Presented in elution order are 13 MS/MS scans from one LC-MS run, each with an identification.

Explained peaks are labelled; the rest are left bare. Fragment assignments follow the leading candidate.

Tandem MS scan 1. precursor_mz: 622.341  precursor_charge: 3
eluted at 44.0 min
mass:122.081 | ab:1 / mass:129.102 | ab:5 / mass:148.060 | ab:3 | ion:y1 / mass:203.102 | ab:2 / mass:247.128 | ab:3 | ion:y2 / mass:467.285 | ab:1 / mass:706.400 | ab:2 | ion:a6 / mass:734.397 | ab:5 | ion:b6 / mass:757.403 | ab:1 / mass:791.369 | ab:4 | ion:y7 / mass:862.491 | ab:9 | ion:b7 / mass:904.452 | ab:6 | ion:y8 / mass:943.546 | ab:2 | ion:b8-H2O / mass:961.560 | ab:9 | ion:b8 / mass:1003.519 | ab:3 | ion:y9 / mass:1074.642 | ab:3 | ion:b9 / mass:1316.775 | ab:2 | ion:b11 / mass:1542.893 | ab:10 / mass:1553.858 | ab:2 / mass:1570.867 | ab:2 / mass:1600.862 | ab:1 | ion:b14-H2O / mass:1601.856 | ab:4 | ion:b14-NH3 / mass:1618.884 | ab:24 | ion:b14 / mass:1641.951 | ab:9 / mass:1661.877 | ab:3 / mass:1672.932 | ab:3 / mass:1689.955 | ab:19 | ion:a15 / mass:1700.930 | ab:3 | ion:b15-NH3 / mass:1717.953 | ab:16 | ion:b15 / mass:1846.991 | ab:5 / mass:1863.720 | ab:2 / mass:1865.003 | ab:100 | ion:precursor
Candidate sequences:
1. IGRYPFKVLNKNGMVE (90%)
Calculated mass: 1864.0029 Da | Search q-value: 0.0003

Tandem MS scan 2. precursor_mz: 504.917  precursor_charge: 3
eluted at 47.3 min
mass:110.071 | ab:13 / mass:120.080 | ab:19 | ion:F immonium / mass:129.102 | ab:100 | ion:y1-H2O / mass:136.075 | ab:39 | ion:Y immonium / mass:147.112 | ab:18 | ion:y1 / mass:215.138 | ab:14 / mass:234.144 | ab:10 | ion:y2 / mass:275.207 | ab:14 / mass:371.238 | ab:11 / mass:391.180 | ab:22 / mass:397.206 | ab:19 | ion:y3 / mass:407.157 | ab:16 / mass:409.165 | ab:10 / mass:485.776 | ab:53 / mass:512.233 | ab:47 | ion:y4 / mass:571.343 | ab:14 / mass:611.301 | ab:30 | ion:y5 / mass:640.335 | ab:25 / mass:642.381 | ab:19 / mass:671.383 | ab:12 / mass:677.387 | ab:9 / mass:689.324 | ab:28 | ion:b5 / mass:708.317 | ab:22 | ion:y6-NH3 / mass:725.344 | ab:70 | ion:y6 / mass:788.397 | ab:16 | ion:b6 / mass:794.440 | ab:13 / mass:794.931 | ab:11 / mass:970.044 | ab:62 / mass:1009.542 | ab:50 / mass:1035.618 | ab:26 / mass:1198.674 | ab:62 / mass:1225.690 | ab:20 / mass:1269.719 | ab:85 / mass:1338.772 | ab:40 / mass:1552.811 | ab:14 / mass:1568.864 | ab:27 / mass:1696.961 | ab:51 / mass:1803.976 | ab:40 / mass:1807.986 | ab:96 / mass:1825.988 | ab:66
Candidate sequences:
1. YKFYSVNVDYSK (99%)
Calculated mass: 1511.7296 Da | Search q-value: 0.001

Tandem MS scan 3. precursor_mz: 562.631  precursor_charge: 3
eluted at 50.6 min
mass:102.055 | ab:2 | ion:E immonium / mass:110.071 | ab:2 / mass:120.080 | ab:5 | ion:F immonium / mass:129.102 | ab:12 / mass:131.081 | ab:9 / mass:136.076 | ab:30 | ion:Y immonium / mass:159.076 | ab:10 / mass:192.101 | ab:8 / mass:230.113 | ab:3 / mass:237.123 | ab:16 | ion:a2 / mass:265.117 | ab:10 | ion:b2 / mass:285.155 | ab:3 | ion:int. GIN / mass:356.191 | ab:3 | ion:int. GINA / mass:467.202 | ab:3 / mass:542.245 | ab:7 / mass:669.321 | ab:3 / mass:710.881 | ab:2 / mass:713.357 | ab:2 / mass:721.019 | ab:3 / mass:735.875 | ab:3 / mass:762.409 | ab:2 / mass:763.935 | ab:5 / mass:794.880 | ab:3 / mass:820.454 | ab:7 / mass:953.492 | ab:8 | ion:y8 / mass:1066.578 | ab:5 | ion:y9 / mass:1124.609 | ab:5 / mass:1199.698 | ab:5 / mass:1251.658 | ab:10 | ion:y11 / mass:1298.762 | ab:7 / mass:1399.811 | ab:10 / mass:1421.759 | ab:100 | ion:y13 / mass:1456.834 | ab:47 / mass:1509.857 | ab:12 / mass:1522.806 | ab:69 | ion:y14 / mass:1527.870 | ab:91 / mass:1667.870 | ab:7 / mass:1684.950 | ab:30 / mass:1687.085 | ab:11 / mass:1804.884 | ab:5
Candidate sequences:
1. YTGINAISKKEFSID (90%)
Calculated mass: 1684.8672 Da | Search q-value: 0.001
Probable second peptide in the scan: SAAGTVAQIIRRKWE/3 at m/z 562.65, with b2 159.076, b3 230.113, y9 1199.698, y10 1298.762, y11 1399.811, y12 1456.834, y13 1527.870

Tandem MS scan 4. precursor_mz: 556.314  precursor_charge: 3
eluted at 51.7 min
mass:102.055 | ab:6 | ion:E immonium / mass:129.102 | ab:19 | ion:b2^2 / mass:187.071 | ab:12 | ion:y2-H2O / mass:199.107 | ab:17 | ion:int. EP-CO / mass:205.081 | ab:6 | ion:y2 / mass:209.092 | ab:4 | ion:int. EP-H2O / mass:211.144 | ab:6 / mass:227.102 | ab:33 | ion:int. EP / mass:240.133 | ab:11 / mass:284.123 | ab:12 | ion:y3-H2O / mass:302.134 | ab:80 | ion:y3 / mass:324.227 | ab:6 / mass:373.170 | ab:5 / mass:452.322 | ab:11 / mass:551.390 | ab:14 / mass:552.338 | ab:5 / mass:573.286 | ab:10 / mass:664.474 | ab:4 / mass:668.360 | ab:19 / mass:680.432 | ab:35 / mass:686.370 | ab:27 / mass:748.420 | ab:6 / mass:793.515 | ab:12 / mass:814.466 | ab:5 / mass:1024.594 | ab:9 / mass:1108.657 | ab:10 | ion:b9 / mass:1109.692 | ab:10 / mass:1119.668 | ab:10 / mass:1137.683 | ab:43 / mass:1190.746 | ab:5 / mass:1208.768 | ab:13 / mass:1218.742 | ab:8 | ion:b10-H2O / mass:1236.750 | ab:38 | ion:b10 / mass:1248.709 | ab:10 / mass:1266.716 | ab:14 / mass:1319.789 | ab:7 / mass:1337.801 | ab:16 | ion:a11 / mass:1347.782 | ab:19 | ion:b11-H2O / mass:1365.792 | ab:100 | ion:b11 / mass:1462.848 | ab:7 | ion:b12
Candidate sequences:
1. KKNLFQHIVKEPAD (90%)
Calculated mass: 1665.9202 Da | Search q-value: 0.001

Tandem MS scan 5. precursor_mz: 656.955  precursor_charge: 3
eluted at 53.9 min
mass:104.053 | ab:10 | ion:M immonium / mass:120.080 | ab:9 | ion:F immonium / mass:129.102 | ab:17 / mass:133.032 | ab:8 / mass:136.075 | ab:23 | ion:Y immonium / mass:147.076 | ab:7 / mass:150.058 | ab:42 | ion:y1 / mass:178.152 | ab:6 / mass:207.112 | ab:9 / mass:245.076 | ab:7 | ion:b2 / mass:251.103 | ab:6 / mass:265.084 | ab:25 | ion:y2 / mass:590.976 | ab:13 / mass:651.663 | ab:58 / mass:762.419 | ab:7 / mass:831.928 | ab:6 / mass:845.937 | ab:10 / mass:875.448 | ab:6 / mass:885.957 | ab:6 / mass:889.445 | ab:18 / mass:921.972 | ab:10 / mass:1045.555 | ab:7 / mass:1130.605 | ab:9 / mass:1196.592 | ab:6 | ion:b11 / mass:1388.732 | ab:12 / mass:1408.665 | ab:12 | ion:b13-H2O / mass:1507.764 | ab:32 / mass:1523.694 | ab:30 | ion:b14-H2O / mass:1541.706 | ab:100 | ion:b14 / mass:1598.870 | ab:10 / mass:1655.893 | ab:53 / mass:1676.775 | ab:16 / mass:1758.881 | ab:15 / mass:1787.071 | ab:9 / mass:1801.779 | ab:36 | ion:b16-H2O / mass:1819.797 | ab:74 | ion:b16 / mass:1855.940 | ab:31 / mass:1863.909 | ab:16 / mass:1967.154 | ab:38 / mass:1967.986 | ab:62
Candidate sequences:
1. EDATKGKFAFTTEDYDM (90%)
Calculated mass: 1967.8459 Da | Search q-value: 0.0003

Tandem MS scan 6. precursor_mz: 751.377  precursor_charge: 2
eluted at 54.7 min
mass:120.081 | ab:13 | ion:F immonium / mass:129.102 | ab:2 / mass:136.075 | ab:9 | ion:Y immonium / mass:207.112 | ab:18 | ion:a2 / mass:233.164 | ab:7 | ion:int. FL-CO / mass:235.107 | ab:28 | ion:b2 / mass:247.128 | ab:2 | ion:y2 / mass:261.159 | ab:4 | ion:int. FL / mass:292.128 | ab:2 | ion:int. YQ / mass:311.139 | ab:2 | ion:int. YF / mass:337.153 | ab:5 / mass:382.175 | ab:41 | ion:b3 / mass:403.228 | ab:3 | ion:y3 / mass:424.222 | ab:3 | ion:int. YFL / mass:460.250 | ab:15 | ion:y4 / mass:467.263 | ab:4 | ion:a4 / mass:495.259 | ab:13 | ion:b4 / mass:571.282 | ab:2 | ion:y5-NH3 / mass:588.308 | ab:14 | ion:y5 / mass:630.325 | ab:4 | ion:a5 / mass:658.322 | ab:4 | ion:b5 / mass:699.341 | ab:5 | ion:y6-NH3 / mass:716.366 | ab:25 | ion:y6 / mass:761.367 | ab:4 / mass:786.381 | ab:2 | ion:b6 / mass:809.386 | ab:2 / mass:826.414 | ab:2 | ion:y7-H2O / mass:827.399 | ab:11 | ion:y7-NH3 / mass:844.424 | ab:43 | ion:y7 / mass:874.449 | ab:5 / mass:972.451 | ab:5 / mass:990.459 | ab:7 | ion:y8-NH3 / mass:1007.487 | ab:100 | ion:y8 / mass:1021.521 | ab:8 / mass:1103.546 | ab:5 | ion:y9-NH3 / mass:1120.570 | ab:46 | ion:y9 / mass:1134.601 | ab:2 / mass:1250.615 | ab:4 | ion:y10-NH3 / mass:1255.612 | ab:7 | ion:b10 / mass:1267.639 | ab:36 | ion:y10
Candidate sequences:
1. AYFLYQQQGRLD (99%)
Calculated mass: 1500.7361 Da | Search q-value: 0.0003

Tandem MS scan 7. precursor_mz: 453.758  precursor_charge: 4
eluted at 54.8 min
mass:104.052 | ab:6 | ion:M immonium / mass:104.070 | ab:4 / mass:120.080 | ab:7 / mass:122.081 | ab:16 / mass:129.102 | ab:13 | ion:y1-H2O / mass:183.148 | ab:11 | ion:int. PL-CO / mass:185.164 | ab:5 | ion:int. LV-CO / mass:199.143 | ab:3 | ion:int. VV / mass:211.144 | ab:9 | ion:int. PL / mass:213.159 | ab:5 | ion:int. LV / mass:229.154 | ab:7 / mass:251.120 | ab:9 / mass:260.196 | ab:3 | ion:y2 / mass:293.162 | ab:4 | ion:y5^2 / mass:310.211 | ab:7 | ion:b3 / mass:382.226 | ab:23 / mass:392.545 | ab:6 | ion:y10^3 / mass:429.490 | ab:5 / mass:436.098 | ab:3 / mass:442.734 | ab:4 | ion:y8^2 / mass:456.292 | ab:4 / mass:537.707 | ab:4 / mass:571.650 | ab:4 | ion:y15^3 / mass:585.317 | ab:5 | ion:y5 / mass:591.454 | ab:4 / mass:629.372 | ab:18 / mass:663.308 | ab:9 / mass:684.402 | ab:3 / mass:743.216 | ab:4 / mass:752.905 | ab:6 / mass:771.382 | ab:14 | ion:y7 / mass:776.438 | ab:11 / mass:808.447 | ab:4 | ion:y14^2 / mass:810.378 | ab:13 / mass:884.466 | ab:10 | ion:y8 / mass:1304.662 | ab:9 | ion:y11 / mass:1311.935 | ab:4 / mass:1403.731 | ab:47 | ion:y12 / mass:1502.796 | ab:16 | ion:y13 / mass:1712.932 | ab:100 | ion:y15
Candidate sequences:
1. VPLVVEYKIADMGHLK (99%)
Calculated mass: 1811.0015 Da | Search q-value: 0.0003

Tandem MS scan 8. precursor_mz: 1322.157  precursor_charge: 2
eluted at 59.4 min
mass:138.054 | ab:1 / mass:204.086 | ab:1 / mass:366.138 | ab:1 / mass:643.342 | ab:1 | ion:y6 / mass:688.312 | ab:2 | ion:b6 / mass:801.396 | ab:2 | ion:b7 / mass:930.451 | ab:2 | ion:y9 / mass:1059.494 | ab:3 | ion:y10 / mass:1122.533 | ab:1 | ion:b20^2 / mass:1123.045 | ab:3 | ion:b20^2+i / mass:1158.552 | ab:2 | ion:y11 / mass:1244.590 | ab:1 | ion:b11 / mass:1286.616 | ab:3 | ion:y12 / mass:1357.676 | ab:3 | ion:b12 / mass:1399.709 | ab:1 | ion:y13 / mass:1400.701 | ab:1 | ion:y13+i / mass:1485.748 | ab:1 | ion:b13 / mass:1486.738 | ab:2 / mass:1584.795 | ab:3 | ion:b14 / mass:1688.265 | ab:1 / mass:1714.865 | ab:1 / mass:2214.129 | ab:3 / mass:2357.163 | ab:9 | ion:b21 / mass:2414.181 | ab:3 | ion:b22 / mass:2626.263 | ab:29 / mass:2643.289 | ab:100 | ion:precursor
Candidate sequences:
1. VSEDKEINSEIIQVEATDKDLGPN (90%)
Calculated mass: 2642.2923 Da | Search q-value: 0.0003

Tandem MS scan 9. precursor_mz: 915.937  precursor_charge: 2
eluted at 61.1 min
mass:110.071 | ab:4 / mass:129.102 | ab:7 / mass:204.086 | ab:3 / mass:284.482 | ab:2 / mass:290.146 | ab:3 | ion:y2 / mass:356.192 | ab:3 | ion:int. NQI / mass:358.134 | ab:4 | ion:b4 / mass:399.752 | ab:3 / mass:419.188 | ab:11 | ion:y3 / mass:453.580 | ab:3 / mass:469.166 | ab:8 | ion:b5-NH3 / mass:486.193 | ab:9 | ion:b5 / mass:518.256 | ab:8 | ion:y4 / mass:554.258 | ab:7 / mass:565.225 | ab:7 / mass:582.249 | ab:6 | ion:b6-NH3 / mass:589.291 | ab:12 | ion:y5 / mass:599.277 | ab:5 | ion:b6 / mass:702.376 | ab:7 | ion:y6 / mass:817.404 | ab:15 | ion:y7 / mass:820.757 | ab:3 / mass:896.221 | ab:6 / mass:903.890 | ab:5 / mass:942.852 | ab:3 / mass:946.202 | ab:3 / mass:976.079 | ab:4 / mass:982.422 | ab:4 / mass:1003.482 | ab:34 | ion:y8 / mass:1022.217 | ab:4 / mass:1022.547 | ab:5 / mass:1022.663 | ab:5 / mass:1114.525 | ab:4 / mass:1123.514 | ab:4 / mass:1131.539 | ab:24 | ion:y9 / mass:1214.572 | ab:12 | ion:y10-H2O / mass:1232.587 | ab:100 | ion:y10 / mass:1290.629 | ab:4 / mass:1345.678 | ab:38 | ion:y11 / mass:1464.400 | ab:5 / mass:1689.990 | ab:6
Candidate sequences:
1. GADNQITQWDLAVERD (99%)
Calculated mass: 1829.8544 Da | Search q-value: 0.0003

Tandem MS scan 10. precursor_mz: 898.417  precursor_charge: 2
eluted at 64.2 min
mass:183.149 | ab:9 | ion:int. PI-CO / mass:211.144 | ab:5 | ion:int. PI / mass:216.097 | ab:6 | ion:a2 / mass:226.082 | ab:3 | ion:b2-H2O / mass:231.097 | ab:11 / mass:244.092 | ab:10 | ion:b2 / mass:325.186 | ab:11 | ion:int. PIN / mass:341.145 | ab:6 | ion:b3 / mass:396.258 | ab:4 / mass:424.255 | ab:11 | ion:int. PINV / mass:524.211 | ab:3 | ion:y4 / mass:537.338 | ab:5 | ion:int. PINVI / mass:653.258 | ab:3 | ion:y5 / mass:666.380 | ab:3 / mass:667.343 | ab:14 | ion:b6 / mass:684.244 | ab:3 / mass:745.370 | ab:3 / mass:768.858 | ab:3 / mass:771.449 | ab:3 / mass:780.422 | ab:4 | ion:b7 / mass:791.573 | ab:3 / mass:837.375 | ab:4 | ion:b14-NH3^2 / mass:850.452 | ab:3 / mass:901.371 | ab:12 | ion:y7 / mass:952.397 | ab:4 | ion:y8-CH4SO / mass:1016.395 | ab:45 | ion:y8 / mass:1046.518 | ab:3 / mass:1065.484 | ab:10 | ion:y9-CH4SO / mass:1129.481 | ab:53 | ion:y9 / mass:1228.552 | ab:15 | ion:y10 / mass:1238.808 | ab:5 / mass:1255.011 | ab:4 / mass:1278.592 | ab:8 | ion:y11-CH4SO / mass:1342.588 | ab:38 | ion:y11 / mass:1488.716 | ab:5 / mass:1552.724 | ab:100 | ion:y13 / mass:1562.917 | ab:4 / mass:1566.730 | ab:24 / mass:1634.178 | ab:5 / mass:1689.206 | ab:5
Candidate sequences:
1. NEPINVIDTFEM[+15.9949]RDS (99%)
Calculated mass: 1794.8094 Da | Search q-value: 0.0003

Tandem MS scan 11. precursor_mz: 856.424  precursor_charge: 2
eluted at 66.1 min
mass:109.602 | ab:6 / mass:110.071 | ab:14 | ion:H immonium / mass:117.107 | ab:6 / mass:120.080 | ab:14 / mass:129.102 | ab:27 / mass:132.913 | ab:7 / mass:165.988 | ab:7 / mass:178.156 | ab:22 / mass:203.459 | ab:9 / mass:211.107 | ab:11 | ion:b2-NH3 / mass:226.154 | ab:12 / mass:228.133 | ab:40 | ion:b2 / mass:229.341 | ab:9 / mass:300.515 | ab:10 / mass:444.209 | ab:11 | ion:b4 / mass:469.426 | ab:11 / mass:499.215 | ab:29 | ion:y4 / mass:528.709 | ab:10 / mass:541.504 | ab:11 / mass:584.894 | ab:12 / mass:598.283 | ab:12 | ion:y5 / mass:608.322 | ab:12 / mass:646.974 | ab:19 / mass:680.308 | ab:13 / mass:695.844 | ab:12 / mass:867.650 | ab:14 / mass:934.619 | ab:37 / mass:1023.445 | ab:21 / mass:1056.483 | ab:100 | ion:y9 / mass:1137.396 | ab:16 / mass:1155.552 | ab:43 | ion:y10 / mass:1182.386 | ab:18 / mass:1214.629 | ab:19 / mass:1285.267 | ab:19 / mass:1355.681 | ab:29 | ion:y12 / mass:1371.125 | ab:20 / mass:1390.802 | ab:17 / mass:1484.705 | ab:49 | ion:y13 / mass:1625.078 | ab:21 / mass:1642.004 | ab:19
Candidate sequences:
1. VQESLVSEEIVHDLD (99%)
Calculated mass: 1710.8312 Da | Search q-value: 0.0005

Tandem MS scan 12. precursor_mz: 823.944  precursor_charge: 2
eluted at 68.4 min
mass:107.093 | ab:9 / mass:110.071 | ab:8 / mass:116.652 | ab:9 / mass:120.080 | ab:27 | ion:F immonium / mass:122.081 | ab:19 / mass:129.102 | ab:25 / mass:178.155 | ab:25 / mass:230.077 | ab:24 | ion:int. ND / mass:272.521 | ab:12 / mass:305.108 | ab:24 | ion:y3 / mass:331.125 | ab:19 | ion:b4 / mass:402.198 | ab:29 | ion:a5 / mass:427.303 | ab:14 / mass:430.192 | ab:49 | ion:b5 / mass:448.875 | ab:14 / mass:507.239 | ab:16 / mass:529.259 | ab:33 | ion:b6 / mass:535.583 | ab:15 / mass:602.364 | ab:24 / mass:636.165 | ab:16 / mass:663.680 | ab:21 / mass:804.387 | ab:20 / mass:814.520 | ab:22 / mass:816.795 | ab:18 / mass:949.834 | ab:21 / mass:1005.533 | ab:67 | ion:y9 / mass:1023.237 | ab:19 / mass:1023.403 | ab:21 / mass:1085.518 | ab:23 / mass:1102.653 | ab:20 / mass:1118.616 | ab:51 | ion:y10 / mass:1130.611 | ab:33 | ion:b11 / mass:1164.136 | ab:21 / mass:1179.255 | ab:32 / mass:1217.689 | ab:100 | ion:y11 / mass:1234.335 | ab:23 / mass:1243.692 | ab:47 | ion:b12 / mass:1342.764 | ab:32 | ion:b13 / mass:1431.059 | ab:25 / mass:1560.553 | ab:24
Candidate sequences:
1. SDAGVVLFNKVLVNDG (90%)
Calculated mass: 1645.8675 Da | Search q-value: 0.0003

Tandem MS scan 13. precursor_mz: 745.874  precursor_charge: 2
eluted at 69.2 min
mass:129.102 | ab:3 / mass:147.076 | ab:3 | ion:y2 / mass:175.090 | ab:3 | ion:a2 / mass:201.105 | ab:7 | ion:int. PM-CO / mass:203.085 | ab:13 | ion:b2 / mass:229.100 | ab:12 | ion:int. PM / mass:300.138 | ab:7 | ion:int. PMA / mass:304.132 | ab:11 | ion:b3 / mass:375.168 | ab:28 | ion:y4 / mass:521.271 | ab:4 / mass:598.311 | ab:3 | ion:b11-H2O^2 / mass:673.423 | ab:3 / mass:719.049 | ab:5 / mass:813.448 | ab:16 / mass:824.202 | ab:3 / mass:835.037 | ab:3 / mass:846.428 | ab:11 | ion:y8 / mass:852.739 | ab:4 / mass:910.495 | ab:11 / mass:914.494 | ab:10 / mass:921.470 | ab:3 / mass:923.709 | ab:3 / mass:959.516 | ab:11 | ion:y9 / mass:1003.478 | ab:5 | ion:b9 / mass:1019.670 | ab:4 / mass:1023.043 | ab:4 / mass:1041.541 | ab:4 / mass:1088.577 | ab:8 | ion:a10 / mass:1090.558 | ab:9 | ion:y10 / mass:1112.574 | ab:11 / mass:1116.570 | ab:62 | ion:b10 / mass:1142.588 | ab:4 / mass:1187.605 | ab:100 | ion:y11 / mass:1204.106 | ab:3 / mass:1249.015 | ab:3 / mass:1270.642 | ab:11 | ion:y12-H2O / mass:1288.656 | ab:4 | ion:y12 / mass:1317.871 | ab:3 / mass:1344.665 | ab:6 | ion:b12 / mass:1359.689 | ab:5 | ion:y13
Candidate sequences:
1. MATPMLMRALPMAG (99%)
Calculated mass: 1489.7278 Da | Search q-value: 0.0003

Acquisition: The material is from Bos taurus. Cell lysis, BoLA-I depletion then BoLA-DR immunoaffinity capture (ILA-21), acid elution, RP-HPLC fractionation with odd/even pooling; nanoLC-MS/MS on PepMap C18, HCD top20 on Orbitrap Fusion Lumos or Q Exactive HF-X. Keep in mind that nobody digested this sample with a protease before measuring it.